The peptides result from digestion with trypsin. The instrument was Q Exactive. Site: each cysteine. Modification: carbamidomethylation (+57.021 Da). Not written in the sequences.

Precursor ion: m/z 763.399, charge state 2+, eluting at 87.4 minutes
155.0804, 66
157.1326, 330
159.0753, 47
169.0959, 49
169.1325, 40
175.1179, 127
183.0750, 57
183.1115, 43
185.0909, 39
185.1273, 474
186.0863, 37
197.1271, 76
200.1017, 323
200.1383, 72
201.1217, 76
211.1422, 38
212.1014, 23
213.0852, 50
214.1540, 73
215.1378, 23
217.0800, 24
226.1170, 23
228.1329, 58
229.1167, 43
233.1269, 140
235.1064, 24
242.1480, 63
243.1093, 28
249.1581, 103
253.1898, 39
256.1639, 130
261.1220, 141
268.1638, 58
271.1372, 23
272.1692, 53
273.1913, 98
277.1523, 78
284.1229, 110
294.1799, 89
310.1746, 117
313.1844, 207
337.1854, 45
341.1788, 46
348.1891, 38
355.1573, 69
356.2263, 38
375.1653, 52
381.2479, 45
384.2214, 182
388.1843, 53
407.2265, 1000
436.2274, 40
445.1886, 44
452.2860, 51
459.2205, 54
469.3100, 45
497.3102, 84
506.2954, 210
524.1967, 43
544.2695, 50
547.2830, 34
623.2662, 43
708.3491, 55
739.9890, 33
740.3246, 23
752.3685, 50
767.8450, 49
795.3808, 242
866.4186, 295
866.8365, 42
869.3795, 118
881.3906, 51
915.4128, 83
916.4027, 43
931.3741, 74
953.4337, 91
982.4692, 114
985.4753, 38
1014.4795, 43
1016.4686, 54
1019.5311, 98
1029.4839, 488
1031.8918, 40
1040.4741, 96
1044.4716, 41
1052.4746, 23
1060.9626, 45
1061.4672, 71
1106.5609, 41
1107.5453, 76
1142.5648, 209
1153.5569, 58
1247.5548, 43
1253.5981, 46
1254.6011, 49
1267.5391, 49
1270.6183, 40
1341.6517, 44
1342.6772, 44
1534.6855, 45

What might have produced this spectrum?
1. ALAQLYASSDVPYK | 99%

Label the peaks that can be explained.
310.1746  y2
407.2265  y3
506.2954  y4
708.3491  y6
795.3808  y7
866.4186  y8
1029.4839  y9
1142.5648  y10
1270.6183  y11
1341.6517  y12
185.1273  b2
256.1639  b3
384.2214  b4
497.3102  b5
1253.5981  y11-NH3
157.1326  a2
356.2263  a4
469.3100  a5
159.0753  int. AS
169.1325  int. VP-CO
197.1271  int. VP
200.1017  int. AQ
214.1540  int. QL-CO
233.1269  int. PY-CO
235.1064  int. YA
242.1480  int. QL
249.1581  int. LY-CO
261.1220  int. PY
277.1523  int. LY
313.1844  int. LAQ
348.1891  int. LYA
1254.6011  y11-NH3 13C